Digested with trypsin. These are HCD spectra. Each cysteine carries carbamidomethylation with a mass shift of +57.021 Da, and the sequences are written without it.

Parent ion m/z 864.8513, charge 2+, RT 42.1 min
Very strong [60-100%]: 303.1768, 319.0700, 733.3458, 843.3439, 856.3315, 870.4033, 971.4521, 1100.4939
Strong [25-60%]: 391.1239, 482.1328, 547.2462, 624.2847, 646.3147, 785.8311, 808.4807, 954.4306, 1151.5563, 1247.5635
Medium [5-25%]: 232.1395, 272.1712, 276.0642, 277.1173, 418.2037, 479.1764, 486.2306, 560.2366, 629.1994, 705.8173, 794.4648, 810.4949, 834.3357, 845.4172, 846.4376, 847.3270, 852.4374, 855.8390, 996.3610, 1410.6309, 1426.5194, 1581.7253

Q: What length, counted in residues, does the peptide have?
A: 14 residues in total.

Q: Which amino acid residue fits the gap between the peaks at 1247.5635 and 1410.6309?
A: The spacing of 163.0674 matches tyrosine (Y), whose residue mass is 163.0633.

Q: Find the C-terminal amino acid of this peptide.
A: Arginine [R].

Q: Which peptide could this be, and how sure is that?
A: (carb)-DCYFETHSVEDAGR
P(correct): 0.99

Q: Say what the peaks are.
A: 232.1395 (y2), 303.1768 (y3), 418.2037 (y4), 547.2462 (y5), 646.3147 (y6), 733.3458 (y7), 870.4033 (y8), 971.4521 (y9), 486.2306 (y9++), 1100.4939 (y10), 1247.5635 (y11), 624.2847 (y11++), 1410.6309 (y12), 705.8173 (y12++), 785.8311 (y13++), 319.0700 (b2), 482.1328 (b3), 629.1994 (b4), 1426.5194 (b11), 954.4306 (y9-NH3), 855.8390 (precursor-H2O++), 856.3315 (precursor-NH3++), 277.1173 (internal FE)

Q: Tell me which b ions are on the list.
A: b2, b3, b4 and b11.